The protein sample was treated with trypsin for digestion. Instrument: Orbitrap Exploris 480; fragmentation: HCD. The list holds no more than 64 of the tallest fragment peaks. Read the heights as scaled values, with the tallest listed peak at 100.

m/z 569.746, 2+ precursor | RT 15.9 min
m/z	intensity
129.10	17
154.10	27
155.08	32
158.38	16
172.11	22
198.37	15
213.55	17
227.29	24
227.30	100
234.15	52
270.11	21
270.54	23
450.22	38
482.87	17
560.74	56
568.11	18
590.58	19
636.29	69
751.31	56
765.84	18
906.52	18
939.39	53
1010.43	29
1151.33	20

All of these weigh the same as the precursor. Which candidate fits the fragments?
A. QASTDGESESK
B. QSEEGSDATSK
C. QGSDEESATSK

QASTDGESESK (A). How many b and y ions match? 6 for A, 2 for B and 2 for C.

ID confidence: 99%
Marked peaks:
m/z 234.15: y2 +SK
m/z 450.22: y4 +SE
m/z 636.29: y6 +GE
m/z 751.31: y7 +D
m/z 939.39: y9 +ST
m/z 1010.43: y10 +A
m/z 129.10: y1-H2O
m/z 270.11: b3-NH3
m/z 172.11: a2
m/z 560.74: prec-H2O 2+